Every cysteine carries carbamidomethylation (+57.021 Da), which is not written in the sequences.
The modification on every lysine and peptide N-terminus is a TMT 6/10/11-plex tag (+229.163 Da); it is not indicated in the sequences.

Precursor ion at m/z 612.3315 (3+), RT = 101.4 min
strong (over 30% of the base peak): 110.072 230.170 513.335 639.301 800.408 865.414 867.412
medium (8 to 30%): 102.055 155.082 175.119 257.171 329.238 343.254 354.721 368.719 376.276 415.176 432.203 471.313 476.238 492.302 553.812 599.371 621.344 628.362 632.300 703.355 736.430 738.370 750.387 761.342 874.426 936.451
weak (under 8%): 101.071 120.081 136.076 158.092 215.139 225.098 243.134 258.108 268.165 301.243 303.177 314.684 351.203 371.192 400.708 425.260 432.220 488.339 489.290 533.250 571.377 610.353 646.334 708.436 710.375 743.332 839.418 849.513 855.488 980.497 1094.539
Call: MDYVEINIDHK, probability 0.99
Modifications: only the fixed ones; Theoretical neutral mass: 1833.9701 Da; Error: +1.4 ppm; Explained intensity: 44%; Backbone bonds with an ion: 9 of 10; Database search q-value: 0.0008; Species: Mus musculus; Observed mass: 1833.973 Da
Peak labels: 376.276 y1 +K; 513.335 y2 +H; 257.171 y2++; 628.362 y3 +D; 314.684 y3++; 855.488 y5 +NI; 476.238 b2 +MD; 639.301 b3 +Y; 738.370 b4 +V; 867.412 b5 +E; 980.497 b6 +I; 1094.539 b7 +N; 610.353 y3-H2O; 710.375 a4; 839.418 a5; 102.055 immonium E; 110.072 immonium H; 136.076 immonium Y; 230.170 whole tag
Probable co-eluting peptide: LQQHIQELESHLEAEEGAR (4+, m/z 612.32): 175.119 y1; 303.177 y3; 432.220 y4; 471.313 b2; 599.371 b3; 632.300 y6; 736.430 b4; 761.342 y7; 849.513 b5; 874.426 y8

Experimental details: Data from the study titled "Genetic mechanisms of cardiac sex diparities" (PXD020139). Sample: Mus musculus. Conditions of this sample: material: heart; mixed conditions: sexes and strains or genotypes in one TMT set; fraction: 3. Protein cleavage by trypsin. Acquired on Q Exactive HF with HCD.